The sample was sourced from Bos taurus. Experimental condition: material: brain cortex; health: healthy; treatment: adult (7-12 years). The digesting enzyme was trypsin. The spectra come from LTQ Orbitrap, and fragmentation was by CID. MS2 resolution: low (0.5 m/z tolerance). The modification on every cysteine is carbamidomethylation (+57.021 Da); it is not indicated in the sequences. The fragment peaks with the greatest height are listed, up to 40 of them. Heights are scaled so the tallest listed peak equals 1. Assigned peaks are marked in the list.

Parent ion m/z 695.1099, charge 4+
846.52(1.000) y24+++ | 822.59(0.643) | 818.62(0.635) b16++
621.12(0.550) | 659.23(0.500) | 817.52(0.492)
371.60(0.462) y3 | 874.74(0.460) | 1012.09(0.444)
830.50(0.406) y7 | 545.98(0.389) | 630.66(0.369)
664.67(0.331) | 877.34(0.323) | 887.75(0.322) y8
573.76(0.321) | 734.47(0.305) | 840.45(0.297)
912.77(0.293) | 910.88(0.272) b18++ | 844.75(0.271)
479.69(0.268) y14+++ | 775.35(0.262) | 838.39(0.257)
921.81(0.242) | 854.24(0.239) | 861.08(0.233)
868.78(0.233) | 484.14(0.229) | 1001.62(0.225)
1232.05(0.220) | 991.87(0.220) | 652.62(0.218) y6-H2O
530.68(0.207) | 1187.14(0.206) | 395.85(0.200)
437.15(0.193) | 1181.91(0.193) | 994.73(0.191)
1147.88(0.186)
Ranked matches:
* AAVAPEEVSEVIFGHVLAAGCGQNPVR 90%
PTMs: only the fixed ones
Elemental formula: C121H193N35O38S
Calculated mass: 2776.3966 Da
Matched intensity: 27%